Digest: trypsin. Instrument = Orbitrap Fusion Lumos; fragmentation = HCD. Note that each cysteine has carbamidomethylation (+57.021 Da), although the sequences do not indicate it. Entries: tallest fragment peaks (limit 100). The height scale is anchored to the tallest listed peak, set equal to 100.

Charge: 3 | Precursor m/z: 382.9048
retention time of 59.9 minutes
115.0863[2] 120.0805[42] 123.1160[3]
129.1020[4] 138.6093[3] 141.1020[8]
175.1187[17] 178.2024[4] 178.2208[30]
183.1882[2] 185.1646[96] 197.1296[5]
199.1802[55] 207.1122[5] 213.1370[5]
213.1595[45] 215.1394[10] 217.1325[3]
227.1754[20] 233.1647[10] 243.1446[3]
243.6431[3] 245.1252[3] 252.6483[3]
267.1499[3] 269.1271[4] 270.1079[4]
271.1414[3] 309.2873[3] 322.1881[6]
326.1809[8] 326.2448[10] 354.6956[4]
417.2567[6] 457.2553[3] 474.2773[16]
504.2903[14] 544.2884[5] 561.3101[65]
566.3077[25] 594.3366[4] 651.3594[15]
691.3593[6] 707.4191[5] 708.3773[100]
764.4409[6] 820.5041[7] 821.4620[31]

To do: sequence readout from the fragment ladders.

Precursor m/z 382.9048 at 3+ works out to 1145.693 Da neutral mass.

Series: y; read from: C-terminus; start: water plus a proton (19.018):
y1 175.1187: +156.1009 = R
y? 417.2567: +242.1380 = possibly E + L/I, or K + N (order not shown)
y? 474.2773: +57.0206 = G
y? 561.3101: +87.0328 = S
y? 708.3773: +147.0672 = F
y? 821.4620: +113.0847 = L/I
Taking the last y ion from MH+ leaves 325.24 = residues not identified by this step

b ions, from the N-terminus, starting at a proton (1.007):
b2 213.1595: +212.1522 = possibly L/I + V (order not shown)
b3 326.2448: +113.0853 = L/I

Together the steps give [212.1522 Da]LLFSG[242.1380 Da]R, with each open stretch written as its mass. Leu and Ile weigh the same, so both are written L.

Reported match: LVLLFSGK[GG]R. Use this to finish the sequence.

212.1522 = LV (calculated 212.152)
242.1380 = K[GG] (calculated 242.138)
Its calculated mass is 1145.692 Da, and the precursor gives 1145.693.

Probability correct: 0.99
Fragment ions: 708.3773 is y5 | 185.1646 is a2 | 561.3101 is y4 | 199.1802 is internal LL-CO | 213.1595 is b2 | 120.0805 is F immonium | 821.4620 is y6 | 227.1754 is internal LL | 175.1187 is y1 | 474.2773 is y3 | 326.2448 is b3 | 417.2567 is y2 | 544.2884 is y4-NH3 | 354.6956 is y5++ | 457.2553 is y3-NH3